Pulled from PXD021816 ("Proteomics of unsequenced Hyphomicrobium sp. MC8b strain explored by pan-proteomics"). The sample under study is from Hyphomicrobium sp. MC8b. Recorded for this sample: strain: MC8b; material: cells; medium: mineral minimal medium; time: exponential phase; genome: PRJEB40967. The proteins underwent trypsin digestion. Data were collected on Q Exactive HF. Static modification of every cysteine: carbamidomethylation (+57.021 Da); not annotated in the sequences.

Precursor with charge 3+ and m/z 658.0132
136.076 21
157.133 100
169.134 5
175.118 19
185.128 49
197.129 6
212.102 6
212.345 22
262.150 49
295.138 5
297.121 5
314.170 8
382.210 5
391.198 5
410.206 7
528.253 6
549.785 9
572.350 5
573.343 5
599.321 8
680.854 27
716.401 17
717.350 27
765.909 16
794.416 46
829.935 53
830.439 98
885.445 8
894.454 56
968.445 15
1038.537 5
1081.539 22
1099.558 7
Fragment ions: 157.133 = a2, 830.439 = y15++ M+1, 894.454 = y16++, 829.935 = y15++, 185.128 = b2, 262.150 = y2, 794.416 = y14++, 680.854 = y11++, 1081.539 = y9-NH3, 136.076 = Y immonium, 175.118 = y1, 765.909 = y13++, 968.445 = y8-NH3, 549.785 = y9++, 314.170 = b3, 599.321 = y10++, 885.445 = y16-H2O++, 528.253 = y4, 391.198 = y3
Sequences that fit: {"ALEAGGLYVLATERHESR": "99%"}
Mods: none
Elemental formula: C85H138N26O28
Calculated monoisotopic mass: 1971.0174 Da
Intensity explained: 83%
Bonds covered: 11 of 17
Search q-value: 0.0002